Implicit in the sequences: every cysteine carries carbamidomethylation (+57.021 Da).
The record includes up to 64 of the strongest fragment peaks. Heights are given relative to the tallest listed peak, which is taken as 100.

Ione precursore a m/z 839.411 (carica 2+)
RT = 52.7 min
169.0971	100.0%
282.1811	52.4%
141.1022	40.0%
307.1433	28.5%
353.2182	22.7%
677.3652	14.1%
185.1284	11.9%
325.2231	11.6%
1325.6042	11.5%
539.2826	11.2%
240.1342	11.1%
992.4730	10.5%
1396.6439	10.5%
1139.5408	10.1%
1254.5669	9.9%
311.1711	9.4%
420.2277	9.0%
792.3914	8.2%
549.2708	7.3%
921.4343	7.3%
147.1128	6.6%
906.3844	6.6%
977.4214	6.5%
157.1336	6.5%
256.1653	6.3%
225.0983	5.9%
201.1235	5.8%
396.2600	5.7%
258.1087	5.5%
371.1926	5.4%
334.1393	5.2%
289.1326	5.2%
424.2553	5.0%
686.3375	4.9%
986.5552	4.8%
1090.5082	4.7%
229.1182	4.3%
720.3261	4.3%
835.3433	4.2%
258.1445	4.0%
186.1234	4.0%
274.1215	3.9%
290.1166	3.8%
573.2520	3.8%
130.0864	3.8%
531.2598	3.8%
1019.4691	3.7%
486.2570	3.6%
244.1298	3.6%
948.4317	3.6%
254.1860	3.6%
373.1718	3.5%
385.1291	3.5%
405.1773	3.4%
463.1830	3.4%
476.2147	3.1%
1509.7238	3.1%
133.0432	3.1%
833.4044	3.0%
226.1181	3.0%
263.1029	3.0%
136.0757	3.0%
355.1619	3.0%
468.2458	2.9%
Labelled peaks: [(147.11, "y1 +K"), (307.14, "y2 +C"), (420.23, "y3 +I"), (549.27, "y4 +E"), (677.37, "y5 +K"), (792.39, "y6 +D"), (921.43, "y7 +E"), (992.47, "y8 +A"), (1139.54, "y9 +F"), (1254.57, "y10 +D"), (1325.60, "y11 +A"), (1396.64, "y12 +A"), (1509.72, "y13 +L"), (169.10, "b2 +PA"), (282.18, "b3 +L"), (353.22, "b4 +A"), (424.26, "b5 +A"), (539.28, "b6 +D"), (130.09, "y1-NH3"), (289.13, "y2-H2O"), (290.12, "y2-NH3"), (531.26, "y4-H2O"), (141.10, "a2"), (254.19, "a3"), (325.22, "a4"), (396.26, "a5"), (157.13, "internal AL-CO"), (185.13, "internal AL"), (240.13, "internal KE-H2O"), (244.13, "internal DK"), (256.17, "internal ALA"), (258.11, "internal AAD"), (258.14, "internal KE"), (263.10, "internal DF"), (274.12, "internal IC"), (334.14, "internal ADF"), (355.16, "internal EDK-H2O"), (371.19, "internal LAAD"), (373.17, "internal EDK"), (405.18, "internal AADF"), (463.18, "internal DFAE"), (486.26, "internal DKEI"), (133.04, "imm(C(cam))")]
Ranked matches:
- PALAADFAEDKEICK - secure
Formula: C73H116N18O25S; Explained intensity: 84%; Source protein: Albumin (ALB, P35747); Species: Equus caballus; Termini: one end was not made by the enzyme; Residues whose order the peaks leave open: P1-A2

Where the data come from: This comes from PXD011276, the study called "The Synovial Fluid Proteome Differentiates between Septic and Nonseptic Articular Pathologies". Source organism: Equus caballus. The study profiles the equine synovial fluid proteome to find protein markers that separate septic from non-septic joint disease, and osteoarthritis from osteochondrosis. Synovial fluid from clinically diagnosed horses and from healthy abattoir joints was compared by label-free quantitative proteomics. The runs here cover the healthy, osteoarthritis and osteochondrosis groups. The sample: material: synovial fluid; health: osteochondrosis; extract: ProteoMiner low-abundance protein enrichment, on-bead tryptic digest. Protein digestion was performed with trypsin. MS used: Q Exactive.